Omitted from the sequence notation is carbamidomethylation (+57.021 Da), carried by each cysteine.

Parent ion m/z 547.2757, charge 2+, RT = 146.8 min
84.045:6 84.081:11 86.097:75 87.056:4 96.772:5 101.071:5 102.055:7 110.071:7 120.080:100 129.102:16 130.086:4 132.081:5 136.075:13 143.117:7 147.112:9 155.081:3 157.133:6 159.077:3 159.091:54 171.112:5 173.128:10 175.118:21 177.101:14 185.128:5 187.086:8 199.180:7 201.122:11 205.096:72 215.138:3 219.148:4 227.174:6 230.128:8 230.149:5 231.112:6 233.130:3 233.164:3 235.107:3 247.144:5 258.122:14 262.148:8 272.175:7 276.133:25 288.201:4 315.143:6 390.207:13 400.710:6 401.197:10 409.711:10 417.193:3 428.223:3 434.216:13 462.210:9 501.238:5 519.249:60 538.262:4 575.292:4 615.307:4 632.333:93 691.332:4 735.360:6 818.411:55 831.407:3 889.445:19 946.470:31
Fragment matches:
175.118	y1
262.148	y2
390.207	y3
519.249	y4
632.333	y5
818.411	y6
409.711	y6^2+
889.445	y7
946.470	y8
205.096	b2
276.133	b3
462.210	b4
575.292	b5
501.238	y4-H2O
615.307	y5-NH3
401.197	y6-NH3^2+
187.086	b2-H2O
258.122	b3-H2O
177.101	a2
434.216	a4
538.262	p-H2O^2+
315.143	GAW internal
428.223	GAWL internal
84.045	immonium E-H2O
86.097	immonium L/I
101.071	immonium Q
102.055	immonium E
120.080	immonium F
159.091	immonium W
Candidates:
1. FGAWLEQSR (confidence 0.99)
Chemical formula: C50H72N14O14
Mass error: +1.5 ppm
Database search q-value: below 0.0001
Measured neutral mass: 1092.537 Da

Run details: Sample conditions: organism: Synechococcus; treatment: cyanophage infection. Enzyme used for proteolysis: trypsin. Tandem mass spectra were obtained on Q Exactive by means of HCD fragmentation.